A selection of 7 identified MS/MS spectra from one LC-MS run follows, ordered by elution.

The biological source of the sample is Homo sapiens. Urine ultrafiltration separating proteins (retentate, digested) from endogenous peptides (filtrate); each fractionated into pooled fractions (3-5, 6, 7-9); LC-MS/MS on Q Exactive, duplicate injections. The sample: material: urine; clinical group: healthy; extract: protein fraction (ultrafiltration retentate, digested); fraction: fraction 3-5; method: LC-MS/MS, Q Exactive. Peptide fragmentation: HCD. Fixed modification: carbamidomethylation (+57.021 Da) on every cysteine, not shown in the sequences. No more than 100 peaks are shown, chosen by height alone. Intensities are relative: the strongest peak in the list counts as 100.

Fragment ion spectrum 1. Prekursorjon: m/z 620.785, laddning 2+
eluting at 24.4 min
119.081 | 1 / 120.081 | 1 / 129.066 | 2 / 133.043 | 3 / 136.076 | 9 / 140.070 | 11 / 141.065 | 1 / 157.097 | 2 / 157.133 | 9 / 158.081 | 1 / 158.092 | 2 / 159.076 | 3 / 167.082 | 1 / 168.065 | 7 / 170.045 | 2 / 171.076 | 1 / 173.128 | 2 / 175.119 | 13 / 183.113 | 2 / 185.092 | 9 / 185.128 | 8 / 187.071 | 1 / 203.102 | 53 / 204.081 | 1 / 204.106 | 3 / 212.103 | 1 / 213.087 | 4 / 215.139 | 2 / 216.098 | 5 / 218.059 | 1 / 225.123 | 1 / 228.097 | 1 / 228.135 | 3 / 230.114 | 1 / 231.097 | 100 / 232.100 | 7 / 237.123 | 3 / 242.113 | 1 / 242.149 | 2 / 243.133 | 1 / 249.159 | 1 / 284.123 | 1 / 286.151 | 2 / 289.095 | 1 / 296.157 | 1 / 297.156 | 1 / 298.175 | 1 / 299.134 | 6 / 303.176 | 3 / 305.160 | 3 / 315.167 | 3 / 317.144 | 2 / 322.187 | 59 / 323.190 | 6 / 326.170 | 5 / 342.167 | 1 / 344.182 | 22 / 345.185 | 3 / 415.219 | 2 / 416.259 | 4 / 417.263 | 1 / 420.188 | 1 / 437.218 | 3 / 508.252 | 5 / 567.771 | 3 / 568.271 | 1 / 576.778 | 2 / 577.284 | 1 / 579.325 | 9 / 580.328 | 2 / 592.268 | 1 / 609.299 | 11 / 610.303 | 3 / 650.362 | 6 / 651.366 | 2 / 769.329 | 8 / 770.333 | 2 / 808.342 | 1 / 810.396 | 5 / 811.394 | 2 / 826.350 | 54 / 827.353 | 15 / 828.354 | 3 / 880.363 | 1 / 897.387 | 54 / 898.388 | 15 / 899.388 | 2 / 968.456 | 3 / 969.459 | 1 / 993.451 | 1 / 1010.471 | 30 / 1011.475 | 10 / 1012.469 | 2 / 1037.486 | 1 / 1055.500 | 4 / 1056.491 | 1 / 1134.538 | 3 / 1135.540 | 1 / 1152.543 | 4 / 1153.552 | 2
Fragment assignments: b2 = 231.097 | y2 = 322.187 | y7 = 826.350 | y8 = 897.387 | a2 = 203.102 | y9 = 1010.471 | b3 = 344.182 | y7 13C = 827.353 | y8 13C = 898.388 | y1 = 175.119 | y5 = 609.299 | y9 13C = 1011.475 | internal LA-28 = 157.133 | y6 = 769.329 | internal LA = 185.128 | b2 13C = 232.100 | y2 13C = 323.190 | y4 = 508.252 | b3-18 = 326.170 | b2-18 = 213.087 | imm C(cam) = 133.043 | internal AD-28 = 159.076 | y3 = 437.218 | y7 13C2 = 828.354 | a2 13C = 204.106 | y2-17 = 305.160 | b3 13C = 345.185 | y5 13C = 610.303 | y8 13C2 = 899.388 | internal LAG = 242.149 | internal EL-28 = 215.139 | b4 = 415.219 | internal AG = 129.066 | y6 13C = 770.333 | y1-17 = 158.092 | y7-18 = 808.342 | internal EL-18 = 225.123 | internal AGC = 289.095 | imm F = 120.081 | internal EL = 243.133 | internal AD = 187.071 | y8-17 = 880.363 | y9-17 = 993.451 | internal GC = 218.059 | y5-17 = 592.268 | y3-17 = 420.188
Peptide call: TELAGCTADFR
Certainty: firm
Chemical formula: C51H81N15O19S | Explained intensity: 79% | Residues the ladder does not order: T1-E2

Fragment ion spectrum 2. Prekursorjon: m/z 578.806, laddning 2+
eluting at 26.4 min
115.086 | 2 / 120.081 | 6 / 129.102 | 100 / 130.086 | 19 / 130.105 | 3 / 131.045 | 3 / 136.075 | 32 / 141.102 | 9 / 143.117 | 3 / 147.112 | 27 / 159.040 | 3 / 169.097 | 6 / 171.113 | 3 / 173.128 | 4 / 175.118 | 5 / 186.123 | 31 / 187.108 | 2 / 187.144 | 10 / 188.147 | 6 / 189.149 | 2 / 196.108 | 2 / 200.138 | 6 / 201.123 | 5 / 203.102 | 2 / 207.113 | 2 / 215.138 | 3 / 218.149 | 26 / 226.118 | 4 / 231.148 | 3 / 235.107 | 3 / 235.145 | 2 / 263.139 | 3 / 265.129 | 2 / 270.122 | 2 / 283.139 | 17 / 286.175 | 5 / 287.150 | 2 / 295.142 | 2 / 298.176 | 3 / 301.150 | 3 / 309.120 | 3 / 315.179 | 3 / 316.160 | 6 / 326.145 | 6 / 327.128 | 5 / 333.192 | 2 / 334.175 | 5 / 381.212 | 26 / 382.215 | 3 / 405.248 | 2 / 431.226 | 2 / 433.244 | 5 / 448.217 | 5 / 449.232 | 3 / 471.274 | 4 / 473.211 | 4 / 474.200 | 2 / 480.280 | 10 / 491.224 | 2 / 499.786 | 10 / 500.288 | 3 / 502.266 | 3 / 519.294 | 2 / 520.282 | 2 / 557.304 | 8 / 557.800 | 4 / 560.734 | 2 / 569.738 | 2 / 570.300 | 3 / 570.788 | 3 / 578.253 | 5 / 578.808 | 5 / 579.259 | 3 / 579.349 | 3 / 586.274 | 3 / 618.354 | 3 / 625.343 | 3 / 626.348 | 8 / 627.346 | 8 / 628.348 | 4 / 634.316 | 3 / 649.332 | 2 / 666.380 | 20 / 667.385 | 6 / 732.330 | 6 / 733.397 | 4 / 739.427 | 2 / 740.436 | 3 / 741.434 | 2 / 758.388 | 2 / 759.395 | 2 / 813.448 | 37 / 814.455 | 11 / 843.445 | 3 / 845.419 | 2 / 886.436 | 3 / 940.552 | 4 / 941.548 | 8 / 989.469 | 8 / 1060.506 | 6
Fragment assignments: y1-18 = 129.102 | y7 = 813.448 | imm Y = 136.075 | internal GK = 186.123 | y1 = 147.112 | y2 = 218.149 | y3 = 381.212 | y6 = 666.380 | y1-17 = 130.086 | y7 13C = 814.455 | y9^2 = 499.786 | y4 = 480.280 | y8 = 941.548 | y2-18 = 200.138 | internal SV-18 = 169.097 | imm F = 120.081 | b3-18 = 326.145 | y6 13C = 667.385 | a3 = 316.160 | internal SVV = 286.175 | internal FSV = 334.175 | b3-17 = 327.128 | internal FSVV = 433.244 | y2-17 = 201.123 | y8^2 = 471.274 | b4-18 = 473.211 | y9^2 13C = 500.288 | b1 = 159.040 | internal FS = 235.107 | y1-18 13C = 130.105 | a1 = 131.045 | y3 13C = 382.215 | internal VY = 263.139 | internal SV = 187.108 | b4-17 = 474.200 | internal GKF = 333.192 | b4 = 491.224 | internal VY-28 = 235.145 | internal FS-28 = 207.113 | b7-18 = 758.388
Peptide call: [Carbamyl]-DGKFSVVYAK
Certainty: firm
Chemical formula: C53H81N13O16 | Explained intensity: 67% | Residues the ladder does not order: S5-V6

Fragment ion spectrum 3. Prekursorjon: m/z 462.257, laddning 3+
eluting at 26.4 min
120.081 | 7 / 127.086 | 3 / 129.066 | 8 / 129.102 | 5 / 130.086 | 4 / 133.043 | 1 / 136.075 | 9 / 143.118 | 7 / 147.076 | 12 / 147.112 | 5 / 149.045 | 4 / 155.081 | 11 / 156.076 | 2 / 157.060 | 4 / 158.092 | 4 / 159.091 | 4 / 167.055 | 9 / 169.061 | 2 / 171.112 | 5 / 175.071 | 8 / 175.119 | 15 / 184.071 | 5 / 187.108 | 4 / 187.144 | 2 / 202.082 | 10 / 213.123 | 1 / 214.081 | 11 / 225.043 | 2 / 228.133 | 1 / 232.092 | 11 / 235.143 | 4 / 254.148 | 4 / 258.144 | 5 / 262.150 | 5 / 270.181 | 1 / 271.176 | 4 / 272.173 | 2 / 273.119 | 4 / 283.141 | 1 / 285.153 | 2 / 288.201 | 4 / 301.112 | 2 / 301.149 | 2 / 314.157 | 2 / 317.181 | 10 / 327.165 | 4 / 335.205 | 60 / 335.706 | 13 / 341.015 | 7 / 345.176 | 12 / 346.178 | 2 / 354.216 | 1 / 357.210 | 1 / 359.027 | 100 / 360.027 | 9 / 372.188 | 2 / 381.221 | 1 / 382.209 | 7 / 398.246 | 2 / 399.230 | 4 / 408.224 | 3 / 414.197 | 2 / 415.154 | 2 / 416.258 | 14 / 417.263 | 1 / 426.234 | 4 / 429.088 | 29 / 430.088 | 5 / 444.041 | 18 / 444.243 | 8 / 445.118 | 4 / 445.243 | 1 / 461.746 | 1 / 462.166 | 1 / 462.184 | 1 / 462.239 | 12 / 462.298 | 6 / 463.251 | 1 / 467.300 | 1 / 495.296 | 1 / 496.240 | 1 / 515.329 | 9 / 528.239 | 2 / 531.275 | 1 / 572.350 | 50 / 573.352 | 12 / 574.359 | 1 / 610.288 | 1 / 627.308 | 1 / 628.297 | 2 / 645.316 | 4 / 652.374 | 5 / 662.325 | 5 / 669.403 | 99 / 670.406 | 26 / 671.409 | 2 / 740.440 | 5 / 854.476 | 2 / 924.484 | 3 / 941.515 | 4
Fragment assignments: y6 = 669.403 | y6^2 = 335.205 | y5 = 572.350 | y6 13C = 670.406 | y1 = 175.119 | y3 = 416.258 | y6^2 13C = 335.706 | b4 = 345.176 | a2 = 147.076 | y5 13C = 573.352 | internal PG = 155.081 | b3-18 = 214.081 | b3 = 232.092 | a4 = 317.181 | internal SN = 202.082 | y4 = 515.329 | b5 = 444.243 | b2 = 175.071 | internal GL-28 = 143.118 | internal PGVQ = 382.209 | internal SN-18 = 184.071 | y7 = 740.440 | internal SGL = 258.144 | internal GL = 171.112 | y6-17 = 652.374 | y3-17 = 399.230 | y2 = 288.201 | y1-17 = 158.092 | b5-18 = 426.234 | internal SNA = 273.119 | b2-18 = 157.060 | y2-17 = 271.176 | y9 = 941.515 | internal VS = 187.108 | b4-18 = 327.165 | b7 = 645.316 | internal PGV = 254.148 | internal PG-28 = 127.086 | y9-17 = 924.484 | y6 13C2 = 671.409 | b7-17 = 628.297 | y8 = 854.476 | internal VSN = 301.149 | internal VSNA = 372.188 | b4 13C = 346.178 | internal GVQ = 285.153 | internal GLV = 270.181 | b7-18 = 627.308 | internal NAP = 283.141 | b6 = 531.275 | internal SGLV = 357.210 | y5 13C2 = 574.359 | y3 13C = 417.263 | b5 13C = 445.243 | internal VQ = 228.133
Peptide call: SSGLVSNAPGVQIR
Certainty: firm
Chemical formula: C58H101N19O20 | Explained intensity: 63% | Residues the ladder does not order: none

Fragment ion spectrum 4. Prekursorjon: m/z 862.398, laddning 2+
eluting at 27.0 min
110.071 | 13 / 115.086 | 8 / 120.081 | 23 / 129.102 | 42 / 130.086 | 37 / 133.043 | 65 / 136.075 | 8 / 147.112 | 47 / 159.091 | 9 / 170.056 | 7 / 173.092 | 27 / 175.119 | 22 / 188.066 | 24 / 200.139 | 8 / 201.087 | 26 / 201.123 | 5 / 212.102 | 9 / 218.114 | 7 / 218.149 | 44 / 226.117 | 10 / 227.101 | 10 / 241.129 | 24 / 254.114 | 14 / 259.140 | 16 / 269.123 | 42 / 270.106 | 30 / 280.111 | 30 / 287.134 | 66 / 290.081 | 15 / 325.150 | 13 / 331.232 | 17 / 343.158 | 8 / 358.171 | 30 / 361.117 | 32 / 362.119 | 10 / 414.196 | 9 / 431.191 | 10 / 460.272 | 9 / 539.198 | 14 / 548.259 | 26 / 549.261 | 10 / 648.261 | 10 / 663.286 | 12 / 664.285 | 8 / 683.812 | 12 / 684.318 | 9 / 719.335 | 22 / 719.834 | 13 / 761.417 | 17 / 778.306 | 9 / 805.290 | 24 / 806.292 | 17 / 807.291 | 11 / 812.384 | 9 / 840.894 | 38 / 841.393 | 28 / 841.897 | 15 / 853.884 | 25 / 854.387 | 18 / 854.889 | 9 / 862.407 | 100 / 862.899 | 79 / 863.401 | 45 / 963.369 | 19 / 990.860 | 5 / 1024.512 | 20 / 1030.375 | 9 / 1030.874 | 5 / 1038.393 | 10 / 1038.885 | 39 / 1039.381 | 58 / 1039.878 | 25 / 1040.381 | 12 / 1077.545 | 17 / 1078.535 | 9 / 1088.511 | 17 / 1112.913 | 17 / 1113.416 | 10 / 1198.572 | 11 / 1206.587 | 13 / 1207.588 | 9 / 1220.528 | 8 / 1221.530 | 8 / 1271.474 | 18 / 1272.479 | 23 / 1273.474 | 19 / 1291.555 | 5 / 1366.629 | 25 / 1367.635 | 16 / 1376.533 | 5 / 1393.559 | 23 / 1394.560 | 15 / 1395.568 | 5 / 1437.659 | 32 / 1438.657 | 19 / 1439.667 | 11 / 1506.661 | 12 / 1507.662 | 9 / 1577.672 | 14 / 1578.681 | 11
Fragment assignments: b3 = 287.134 | imm C(cam) = 133.043 | y1 = 147.112 | y2 = 218.149 | y1-18 = 129.102 | b3-18 = 269.123 | y1-17 = 130.086 | internal ACE = 361.117 | y12 = 1437.659 | b4 = 358.171 | y11 = 1366.629 | prec-17^2 = 853.884 | b2 = 188.066 | imm F = 120.081 | b12 = 1393.559 | y12^2 = 719.335 | b8 = 963.369 | y12 13C = 1438.657 | prec-17^2 13C = 854.387 | y7 = 761.417 | y3 = 331.232 | y9 = 1077.545 | y11 13C = 1367.635 | a3 = 259.140 | internal CE = 290.081 | b12 13C = 1394.560 | b14 = 1577.672 | y10 = 1206.587 | y12^2 13C = 719.834 | y11^2 = 683.812 | b13 = 1506.661 | b14 13C = 1578.681 | y12 13C2 = 1439.667 | internal ACE 13C = 362.119 | internal PGFE = 431.191 | y11^2 13C = 684.318 | prec-17^2 13C2 = 854.889 | b13 13C = 1507.662 | y14^2 = 812.384 | y4 = 460.272 | y10 13C = 1207.588 | y2-18 = 200.139 | b2-18 = 170.056 | y2-17 = 201.123 | b12 13C2 = 1395.568 | b12-17 = 1376.533
Peptide call: [Carbamyl]-GSVACECRPGFELAK
Certainty: firm
Chemical formula: C71H114N22O24S2 | Explained intensity: 47% | Residues the ladder does not order: C7-R8, P9-F11

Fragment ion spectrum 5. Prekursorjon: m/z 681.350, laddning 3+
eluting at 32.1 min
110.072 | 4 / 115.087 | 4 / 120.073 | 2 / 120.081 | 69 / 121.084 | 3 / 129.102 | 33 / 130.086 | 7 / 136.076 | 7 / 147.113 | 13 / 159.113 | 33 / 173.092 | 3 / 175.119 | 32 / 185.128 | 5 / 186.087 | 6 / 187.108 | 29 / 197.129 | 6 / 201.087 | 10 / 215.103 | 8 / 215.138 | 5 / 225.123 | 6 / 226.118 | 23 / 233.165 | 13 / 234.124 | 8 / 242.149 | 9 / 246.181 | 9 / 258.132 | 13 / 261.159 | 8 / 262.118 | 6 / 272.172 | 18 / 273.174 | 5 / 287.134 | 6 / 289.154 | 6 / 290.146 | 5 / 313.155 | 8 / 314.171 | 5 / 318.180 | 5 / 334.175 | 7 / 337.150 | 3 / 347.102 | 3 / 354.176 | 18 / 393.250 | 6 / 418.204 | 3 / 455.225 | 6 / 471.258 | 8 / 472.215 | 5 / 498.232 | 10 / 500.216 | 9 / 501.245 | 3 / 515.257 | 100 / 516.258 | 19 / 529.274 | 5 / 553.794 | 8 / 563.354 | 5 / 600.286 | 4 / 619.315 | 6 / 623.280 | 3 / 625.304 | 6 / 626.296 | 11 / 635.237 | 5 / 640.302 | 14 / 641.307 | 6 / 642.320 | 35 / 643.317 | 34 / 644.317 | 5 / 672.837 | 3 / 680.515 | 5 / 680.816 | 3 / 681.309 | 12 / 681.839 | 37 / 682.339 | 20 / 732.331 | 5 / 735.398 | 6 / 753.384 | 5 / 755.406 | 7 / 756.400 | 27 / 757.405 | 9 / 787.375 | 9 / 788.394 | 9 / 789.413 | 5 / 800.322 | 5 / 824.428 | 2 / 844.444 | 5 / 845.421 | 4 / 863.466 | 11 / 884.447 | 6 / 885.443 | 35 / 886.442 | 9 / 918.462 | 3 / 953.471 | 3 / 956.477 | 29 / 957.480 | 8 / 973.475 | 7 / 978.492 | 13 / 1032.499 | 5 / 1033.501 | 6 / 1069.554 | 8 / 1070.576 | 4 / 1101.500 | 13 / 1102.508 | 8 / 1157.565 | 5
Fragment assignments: y4 = 515.257 | imm F = 120.081 | y7 = 885.443 | a2 = 159.113 | y1 = 175.119 | b2 = 187.108 | y8 = 956.477 | y6 = 756.400 | internal PQ = 226.118 | y4 13C = 516.258 | internal PQQ = 354.176 | internal PQQTGQ = 640.302 | y4^2 = 258.132 | y4-17 = 498.232 | internal AE = 201.087 | b7 = 788.394 | internal QL = 242.149 | y6 13C = 757.405 | y7 13C = 886.442 | y8 13C = 957.480 | y9 = 1069.554 | y5-18^2 = 313.155 | b3 = 334.175 | b9 = 973.475 | internal GQ = 186.087 | internal QTG = 287.134 | y5-18 = 625.304 | internal PQQTGQ 13C = 641.307 | y11-17^2 = 619.315 | internal PQQT = 455.225 | internal LAE = 314.171 | y2 = 290.146 | internal LA = 185.128 | b8 = 845.421 | y3 = 418.204 | internal FPQQ = 501.245 | imm F 13C = 121.084 | internal AE-28 = 173.092
Peptide call: SVFPQQTGQLAELQPQDR
Certainty: firm
Chemical formula: C88H140N26O30 | Explained intensity: 53% | Residues the ladder does not order: S1-V2, P4-T7, L13-Q14

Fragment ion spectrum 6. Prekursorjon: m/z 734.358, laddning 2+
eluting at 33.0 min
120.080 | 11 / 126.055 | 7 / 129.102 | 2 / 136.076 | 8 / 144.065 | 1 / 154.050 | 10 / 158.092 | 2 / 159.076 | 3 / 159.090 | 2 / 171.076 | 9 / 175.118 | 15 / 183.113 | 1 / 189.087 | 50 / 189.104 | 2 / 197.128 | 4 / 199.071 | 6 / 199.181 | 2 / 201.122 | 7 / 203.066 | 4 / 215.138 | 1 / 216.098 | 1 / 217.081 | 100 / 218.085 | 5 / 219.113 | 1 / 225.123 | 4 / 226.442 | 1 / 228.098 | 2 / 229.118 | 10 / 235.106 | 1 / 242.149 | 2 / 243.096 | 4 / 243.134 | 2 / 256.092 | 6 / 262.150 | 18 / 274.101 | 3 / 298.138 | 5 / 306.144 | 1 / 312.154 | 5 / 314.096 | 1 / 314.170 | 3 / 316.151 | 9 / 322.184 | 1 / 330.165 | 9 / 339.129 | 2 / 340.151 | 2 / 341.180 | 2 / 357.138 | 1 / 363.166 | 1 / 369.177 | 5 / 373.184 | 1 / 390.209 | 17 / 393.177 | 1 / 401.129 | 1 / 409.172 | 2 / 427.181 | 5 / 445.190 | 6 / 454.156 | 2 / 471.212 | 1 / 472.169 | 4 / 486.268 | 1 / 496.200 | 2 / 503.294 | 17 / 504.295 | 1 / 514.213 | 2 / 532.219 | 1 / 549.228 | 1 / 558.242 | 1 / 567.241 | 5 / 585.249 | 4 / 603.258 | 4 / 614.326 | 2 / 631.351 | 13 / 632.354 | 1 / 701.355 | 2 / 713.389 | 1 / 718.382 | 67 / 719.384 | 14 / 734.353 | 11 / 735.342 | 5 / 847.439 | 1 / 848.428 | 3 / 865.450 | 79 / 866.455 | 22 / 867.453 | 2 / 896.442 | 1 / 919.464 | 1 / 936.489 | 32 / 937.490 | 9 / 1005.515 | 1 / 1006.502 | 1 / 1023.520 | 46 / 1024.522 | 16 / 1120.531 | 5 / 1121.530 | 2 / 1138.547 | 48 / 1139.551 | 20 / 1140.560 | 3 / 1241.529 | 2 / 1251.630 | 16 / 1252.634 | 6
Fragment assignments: b2 = 217.081 | y7 = 865.450 | y6 = 718.382 | a2 = 189.087 | y10 = 1138.547 | y9 = 1023.520 | y8 = 936.489 | y7 13C = 866.455 | y10 13C = 1139.551 | y2 = 262.150 | y4 = 503.294 | y3 = 390.209 | y11 = 1251.630 | y9 13C = 1024.522 | y1 = 175.118 | y6 13C = 719.384 | y5 = 631.351 | imm F = 120.080 | prec^2 = 734.353 | internal LD = 229.118 | y8 13C = 937.490 | internal LDS = 316.151 | b3 = 330.165 | internal LD-28 = 201.122 | y11 13C = 1252.634 | b2-18 = 199.071 | internal DSA-18 = 256.092 | b4 = 445.190 | b2 13C = 218.085 | b4-18 = 427.181 | internal LDS-18 = 298.138 | b3-18 = 312.154 | y10-18 = 1120.531 | internal EL-18 = 225.123 | b6-18 = 585.249 | b6 = 603.258 | internal DS = 203.066 | y10 13C2 = 1140.560 | y7-17 = 848.428 | internal DSA = 274.101 | internal SA = 159.076 | internal QL = 242.149 | y1-17 = 158.092 | y5-17 = 614.326 | y10-18 13C = 1121.530 | y6-17 = 701.355 | internal EL = 243.134 | y7 13C2 = 867.453 | b5-18 = 514.213 | y3-17 = 373.184 | internal SQ = 216.098 | y9-18 = 1005.515 | y4-17 = 486.268 | internal FSQ = 363.166 | b5 = 532.219 | internal FS = 235.106 | internal SAFS = 393.177 | internal EL-28 = 215.138 | y7-18 = 847.439 | y8-17 = 919.464 | y4 13C = 504.295 | y5 13C = 632.354 | internal AF = 219.113 | internal SAF = 306.144
Peptide call: SELDSAFSQLQSR
Certainty: firm
Chemical formula: C61H98N18O24 | Explained intensity: 88% | Residues the ladder does not order: S1-E2

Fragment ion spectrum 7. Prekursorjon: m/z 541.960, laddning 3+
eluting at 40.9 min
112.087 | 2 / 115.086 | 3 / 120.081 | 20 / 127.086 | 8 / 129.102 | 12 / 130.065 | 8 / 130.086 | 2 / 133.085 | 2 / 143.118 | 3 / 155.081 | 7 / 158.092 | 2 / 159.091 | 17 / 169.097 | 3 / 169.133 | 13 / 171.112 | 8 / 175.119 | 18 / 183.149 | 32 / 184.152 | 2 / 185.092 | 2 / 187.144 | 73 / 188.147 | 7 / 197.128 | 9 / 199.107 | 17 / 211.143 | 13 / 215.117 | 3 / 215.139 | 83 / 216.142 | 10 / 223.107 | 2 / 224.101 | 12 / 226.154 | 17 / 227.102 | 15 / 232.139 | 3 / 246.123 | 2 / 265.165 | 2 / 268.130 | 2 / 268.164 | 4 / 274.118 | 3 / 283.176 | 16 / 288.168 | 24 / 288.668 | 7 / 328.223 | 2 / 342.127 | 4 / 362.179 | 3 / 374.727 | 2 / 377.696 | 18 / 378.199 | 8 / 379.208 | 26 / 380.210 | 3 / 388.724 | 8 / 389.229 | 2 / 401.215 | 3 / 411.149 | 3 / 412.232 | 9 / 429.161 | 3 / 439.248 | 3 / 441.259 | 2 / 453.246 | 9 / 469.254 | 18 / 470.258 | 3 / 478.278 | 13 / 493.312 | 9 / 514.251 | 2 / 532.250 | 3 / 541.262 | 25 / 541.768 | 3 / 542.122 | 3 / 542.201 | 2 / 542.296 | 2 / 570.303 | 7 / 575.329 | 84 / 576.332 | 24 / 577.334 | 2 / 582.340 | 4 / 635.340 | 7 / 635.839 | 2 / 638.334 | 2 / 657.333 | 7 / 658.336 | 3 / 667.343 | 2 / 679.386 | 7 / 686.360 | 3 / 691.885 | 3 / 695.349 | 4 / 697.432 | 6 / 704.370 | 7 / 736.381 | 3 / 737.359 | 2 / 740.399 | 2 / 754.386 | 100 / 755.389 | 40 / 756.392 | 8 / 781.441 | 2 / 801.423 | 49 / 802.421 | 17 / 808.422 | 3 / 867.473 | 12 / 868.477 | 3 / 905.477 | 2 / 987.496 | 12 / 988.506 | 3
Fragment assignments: y5 = 575.329 | y7 = 801.423 | y3 = 379.208 | y5^2 = 288.168 | y5 13C = 576.332 | imm F = 120.081 | y1 = 175.119 | y7 13C = 802.421 | imm W = 159.091 | internal GPK = 283.176 | y4 = 478.278 | b2-18 = 224.101 | y8 = 987.496 | internal PKW = 412.232 | internal PLGPK = 493.312 | y6 = 704.370 | y11^2 = 635.340 | y5^2 13C = 288.668 | internal PLG = 268.164 | y3 13C = 380.210 | y8 13C = 988.506 | y2 = 232.139 | y6-18 = 686.360 | y7^2 = 401.215 | y12^2 = 691.885 | y3-17 = 362.179 | y5 13C2 = 577.334 | y13^2 = 740.399 | y11^2 13C = 635.839 | y1-17 = 158.092 | imm R-17 = 112.087
Peptide call: [Carbamyl]-TPLGPKWPEPVFGR
Certainty: firm
Chemical formula: C77H114N20O19 | Explained intensity: 36% | Residues the ladder does not order: G4-K6
Probably co-isolated: TLIPSTFFR [z=2] - b2 = 215.139 | b3 = 328.223 | y3 = 469.254 | y4 = 570.303 | y5 = 657.333 | y6 = 754.386 | y7 = 867.473